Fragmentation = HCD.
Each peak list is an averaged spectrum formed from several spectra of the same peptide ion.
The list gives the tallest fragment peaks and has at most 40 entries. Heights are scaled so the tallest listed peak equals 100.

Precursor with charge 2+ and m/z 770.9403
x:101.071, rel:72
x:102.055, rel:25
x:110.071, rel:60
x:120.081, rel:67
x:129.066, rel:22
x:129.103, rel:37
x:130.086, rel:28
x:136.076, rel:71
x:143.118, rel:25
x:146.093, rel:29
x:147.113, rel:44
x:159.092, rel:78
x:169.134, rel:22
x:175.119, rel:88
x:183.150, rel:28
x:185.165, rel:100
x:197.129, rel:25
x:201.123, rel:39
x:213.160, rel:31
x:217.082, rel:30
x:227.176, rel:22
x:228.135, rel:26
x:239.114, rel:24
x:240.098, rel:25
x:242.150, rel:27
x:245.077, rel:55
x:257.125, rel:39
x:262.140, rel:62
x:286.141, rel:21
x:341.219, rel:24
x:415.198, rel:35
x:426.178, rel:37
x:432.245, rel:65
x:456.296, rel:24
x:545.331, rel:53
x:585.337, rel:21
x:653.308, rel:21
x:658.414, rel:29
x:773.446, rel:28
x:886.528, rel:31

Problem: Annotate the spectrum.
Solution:
  147.113 y1 +K
  262.140 y2 +D
  432.245 y4 +GI
  545.331 y5 +L
  658.414 y6 +I
  773.446 y7 +D
  886.528 y8 +L
  213.160 b2 +LV
  341.219 b3 +Q
  129.103 y1-H2O
  130.086 y1-NH3
  185.165 a2
  286.141 internal-GID
  415.198 internal-WLD
  101.071 imm. Q
  159.092 imm. W

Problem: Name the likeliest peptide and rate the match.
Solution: LVQQWLDILGIDK (secure)

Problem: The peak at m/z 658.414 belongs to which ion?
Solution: The ion y6 accounts for m/z 658.414: the last 6 residues (ILGIDK), charge 1+.